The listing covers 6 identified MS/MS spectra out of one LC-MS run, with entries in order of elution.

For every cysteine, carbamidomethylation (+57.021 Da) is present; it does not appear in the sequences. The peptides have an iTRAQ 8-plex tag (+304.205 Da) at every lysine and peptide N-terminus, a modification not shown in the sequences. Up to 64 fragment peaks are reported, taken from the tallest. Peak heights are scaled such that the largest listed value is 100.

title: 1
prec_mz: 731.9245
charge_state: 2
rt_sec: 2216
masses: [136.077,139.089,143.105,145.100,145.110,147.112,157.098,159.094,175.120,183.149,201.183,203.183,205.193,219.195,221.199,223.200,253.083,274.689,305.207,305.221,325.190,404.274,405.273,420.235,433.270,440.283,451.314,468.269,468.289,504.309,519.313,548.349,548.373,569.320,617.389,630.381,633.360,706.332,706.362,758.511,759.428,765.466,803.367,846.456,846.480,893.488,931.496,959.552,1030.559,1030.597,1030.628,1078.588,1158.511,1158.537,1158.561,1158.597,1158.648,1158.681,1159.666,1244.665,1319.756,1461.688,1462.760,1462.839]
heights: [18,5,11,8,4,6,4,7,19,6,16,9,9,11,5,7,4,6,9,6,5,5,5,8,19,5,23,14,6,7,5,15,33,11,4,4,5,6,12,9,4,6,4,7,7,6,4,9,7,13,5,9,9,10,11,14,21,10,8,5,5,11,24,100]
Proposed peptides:
1) QALSEVTAALR (prob. 99%)
From protein: SAM domain-containing protein (STIM1, A0ABI7ZNF4)
Protein's organism: Felis catus
Marked peaks:
- b9-NH3, 1158.648
- y1, 175.120
- b1, 433.270
- y10, 1030.597
- y9, 959.552
- b2, 504.309
- y8, 846.480
- a1, 405.273
- y7, 759.428
- y6, 630.381
- b3, 617.389

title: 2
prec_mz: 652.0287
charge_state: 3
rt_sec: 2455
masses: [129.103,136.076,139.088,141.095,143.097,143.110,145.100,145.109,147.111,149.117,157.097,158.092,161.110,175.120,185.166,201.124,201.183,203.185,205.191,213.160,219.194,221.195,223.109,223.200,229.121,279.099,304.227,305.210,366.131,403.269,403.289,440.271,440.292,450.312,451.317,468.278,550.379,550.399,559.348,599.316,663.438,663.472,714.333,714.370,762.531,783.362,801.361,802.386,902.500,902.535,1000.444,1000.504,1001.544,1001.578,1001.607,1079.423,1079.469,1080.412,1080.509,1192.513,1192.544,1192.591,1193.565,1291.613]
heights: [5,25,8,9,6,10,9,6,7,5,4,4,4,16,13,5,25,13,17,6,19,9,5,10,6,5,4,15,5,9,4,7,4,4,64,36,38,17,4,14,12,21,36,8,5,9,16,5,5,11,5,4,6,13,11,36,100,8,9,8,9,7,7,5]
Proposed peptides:
1) YMDSYDIVLVK (prob. 99%)
From protein: 5'-nucleotidase (NT5C3A, A0ABI7WGX9)
Protein's organism: Felis catus
Marked peaks:
- b6, 1079.469
- y1, 451.317
- y2, 550.379
- b1, 468.278
- b3, 714.333
- imm Y, 136.076
- y3, 663.472
- b4, 801.361
- cleaved tag, 305.210
- b2, 599.316
- int(IV-CO), 185.166
- b4-H2O, 783.362
- b7, 1192.544
- int(IV), 213.160
- b8, 1291.613
- int(YD), 279.099
- y4, 762.531
- int(DSY), 366.131

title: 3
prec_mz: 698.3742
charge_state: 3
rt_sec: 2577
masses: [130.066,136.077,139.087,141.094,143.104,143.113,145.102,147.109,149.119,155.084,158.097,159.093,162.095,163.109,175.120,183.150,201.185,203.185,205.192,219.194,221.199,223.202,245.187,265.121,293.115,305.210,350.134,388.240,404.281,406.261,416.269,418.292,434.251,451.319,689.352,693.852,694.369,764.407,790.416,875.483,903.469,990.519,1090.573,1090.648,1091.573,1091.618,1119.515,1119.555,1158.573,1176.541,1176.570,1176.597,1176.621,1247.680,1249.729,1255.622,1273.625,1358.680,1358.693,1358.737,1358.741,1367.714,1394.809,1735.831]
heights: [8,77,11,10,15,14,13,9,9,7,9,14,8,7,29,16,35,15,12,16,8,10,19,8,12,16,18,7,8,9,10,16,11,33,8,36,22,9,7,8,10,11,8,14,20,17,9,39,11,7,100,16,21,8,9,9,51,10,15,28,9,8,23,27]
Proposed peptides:
1) RESPESEGPIYEGLIL (prob. 98%)
From protein: Vacuolar protein sorting-associated protein 35 (VPS35, A0ABI7W6R7)
Protein's organism: Felis catus
Marked peaks:
- b8, 1176.570
- imm Y, 136.077
- b9, 1273.625
- b7, 1119.555
- b10^2+, 693.852
- b13, 1735.831
- y2, 245.187
- int(YEG), 350.134
- cleaved tag, 305.210
- b6, 990.519
- b8-H2O, 1158.573
- b5, 903.469
- b9-H2O, 1255.622
- a5, 875.483

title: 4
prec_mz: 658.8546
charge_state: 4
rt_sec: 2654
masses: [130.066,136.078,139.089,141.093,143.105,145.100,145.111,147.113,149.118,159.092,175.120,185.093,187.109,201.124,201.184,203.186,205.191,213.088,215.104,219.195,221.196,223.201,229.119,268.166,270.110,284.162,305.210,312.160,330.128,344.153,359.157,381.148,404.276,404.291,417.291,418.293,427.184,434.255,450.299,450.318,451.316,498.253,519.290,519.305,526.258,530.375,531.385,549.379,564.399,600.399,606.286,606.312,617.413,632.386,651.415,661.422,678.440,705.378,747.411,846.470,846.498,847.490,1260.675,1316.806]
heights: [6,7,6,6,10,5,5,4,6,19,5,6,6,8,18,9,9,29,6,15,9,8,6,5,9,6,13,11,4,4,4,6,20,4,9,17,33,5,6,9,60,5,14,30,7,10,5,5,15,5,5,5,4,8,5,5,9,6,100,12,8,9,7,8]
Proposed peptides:
1) VDIDVPDVDVQGPDWNLK (prob. 90%)
From protein: AHNAK nucleoprotein (AHNAK, A0ABI8ARF9)
Protein's organism: Felis catus
Marked peaks:
- b4, 747.411
- y1, 451.316
- b2, 519.305
- b1, 404.276
- imm W, 159.092
- y2, 564.399
- cleaved tag, 305.210
- b5, 846.470
- y3, 678.440
- y4-NH3, 847.490
- b3, 632.386
- y3-NH3, 661.422
- int(DVD), 330.128

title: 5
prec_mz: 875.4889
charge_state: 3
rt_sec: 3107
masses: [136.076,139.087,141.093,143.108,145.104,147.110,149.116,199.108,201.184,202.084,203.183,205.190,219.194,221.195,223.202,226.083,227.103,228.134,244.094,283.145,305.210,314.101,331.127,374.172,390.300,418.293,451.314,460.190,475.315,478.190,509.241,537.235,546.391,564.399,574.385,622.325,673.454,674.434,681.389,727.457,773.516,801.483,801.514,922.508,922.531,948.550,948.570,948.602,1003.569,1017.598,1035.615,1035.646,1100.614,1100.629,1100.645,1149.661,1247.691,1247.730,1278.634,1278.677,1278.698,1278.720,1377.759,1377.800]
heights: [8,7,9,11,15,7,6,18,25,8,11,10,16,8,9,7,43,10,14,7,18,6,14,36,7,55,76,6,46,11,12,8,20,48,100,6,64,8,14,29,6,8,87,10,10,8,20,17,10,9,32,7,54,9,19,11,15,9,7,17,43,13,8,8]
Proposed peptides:
1) IGVVQFSNEVFPEFYLK (prob. 99%)
From protein: Collagen type VI alpha 3 chain (COL6A3, A0ABI7X184)
Protein's organism: Felis catus
Marked peaks:
- b3, 574.385
- b5, 801.514
- y1, 451.314
- b4, 673.454
- b1, 418.293
- y2, 564.399
- b2, 475.315
- int(PE), 227.103
- b9, 1278.698
- int(FPE), 374.172
- b7, 1035.615
- y3, 727.457
- b6, 948.570
- a3, 546.391
- int(PE-CO), 199.108
- cleaved tag, 305.210
- y7, 1247.691
- int(NE), 244.094
- int(FSNE), 478.190
- b8, 1149.661
- int(VQ), 228.134
- y5, 1003.569
- y6, 1100.629
- b7-H2O, 1017.598
- b10, 1377.759
- int(PEFY), 537.235
- imm Y, 136.076
- int(NE-H2O), 226.083
- a1, 390.300
- a5, 773.516

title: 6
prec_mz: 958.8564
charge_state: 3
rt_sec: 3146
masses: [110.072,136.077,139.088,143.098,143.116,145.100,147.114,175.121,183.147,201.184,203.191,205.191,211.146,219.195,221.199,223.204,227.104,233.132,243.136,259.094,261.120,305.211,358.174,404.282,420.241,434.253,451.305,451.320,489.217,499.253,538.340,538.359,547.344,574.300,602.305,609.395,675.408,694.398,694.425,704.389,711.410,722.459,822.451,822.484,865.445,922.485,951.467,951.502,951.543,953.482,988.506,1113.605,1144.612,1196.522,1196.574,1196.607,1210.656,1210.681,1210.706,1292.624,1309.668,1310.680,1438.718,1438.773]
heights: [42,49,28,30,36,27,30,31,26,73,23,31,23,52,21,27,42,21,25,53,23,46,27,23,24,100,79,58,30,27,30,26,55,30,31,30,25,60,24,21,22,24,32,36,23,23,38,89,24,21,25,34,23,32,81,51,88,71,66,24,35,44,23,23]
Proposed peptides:
1) ELFQEMNIELIPPYMIASK (prob. 99%)
From protein: Actin like 6A (ACTL6A, A0ABI7XXA1)
Protein's organism: Felis catus
Marked peaks:
- b1, 434.253
- b5, 951.502
- y8, 1210.681
- b3, 694.398
- y1, 451.320
- b2, 547.344
- b7, 1196.607
- imm Y, 136.077
- cleaved tag, 305.211
- b8 isotope, 1310.680
- b8, 1309.668
- b4, 822.451
- int(PPYM), 489.217
- y3, 609.395
- int(PPY), 358.174
- y2, 538.359
- y4, 722.459
- b9, 1438.718

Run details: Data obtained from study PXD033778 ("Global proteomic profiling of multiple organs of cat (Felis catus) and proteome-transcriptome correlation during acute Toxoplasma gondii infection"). The sample was prepared from Felis catus. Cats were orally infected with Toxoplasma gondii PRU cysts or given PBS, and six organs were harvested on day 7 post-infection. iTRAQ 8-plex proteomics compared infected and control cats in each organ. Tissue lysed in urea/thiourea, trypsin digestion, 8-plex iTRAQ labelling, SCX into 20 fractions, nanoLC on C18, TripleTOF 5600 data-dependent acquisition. Experimental condition: time: 7 days post-infection. Protein digestion was performed with trypsin. Mass spectrometer: TripleTOF 5600.